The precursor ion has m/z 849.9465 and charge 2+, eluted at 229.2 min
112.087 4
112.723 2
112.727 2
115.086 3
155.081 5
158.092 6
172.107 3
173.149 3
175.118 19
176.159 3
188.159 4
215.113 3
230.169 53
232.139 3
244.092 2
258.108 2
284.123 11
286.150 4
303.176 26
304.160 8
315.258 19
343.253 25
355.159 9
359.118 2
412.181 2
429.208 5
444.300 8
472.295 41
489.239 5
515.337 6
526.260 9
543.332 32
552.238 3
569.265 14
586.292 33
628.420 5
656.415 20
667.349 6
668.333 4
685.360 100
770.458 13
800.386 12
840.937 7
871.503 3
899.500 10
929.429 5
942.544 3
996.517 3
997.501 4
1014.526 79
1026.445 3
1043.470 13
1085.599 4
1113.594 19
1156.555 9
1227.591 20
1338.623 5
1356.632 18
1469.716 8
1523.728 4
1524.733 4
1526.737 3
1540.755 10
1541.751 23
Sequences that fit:
1. (tmt)-LEALNEDVPGEAGR [99%]
PTMs: a TMT 6/10/11-plex tag on the N-terminus; Molecular formula: C69[13C]4H120N19[15N]O26; Mass error: -0.2 ppm; Bond coverage: 12 of 13; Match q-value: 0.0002; Protein match: RING-type E3 ubiquitin transferase (CHLRE_03g173900v5, A8IE95); Protein positions: 214-227
Labelled peaks: 685.36 = y7, 1014.53 = b7, 230.17 = cleaved tag, 472.30 = b2, 586.29 = y6, 543.33 = b3, 303.18 = y3, 343.25 = b1, 1227.59 = y12, 656.42 = b4, 175.12 = y1, 315.26 = a1, 1113.59 = b8, 1356.63 = y13, 569.27 = y6-NH3, 1043.47 = y10, 770.46 = b5, 800.39 = y8, 284.12 = internal-PGE, 899.50 = b6, 1156.56 = y11, 355.16 = internal-PGEA, 444.30 = a2, 840.94 = p-H2O²⁺, 515.34 = a3, 667.35 = y7-H2O, 158.09 = y1-NH3, 155.08 = internal-PG, 929.43 = y9, 628.42 = a4, 489.24 = y5, 1338.62 = y13-H2O, 112.09 = imm(R-NH3), 997.50 = b7-NH3, 668.33 = y7-NH3, 1085.60 = a8, 286.15 = y3-NH3, 232.14 = y2, 871.50 = a6, 1026.45 = y10-NH3, 215.11 = y2-NH3, 996.52 = b7-H2O, 412.18 = internal-PGEAG, 258.11 = internal-GEA, 359.12 = internal-NED, 244.09 = internal-NE

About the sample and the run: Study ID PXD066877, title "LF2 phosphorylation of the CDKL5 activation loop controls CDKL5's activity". Source species: Chlamydomonas reinhardtii. The sample: method: TMT 6-plex, Q Exactive Plus. Protease used: trypsin. Fragmentation type: HCD.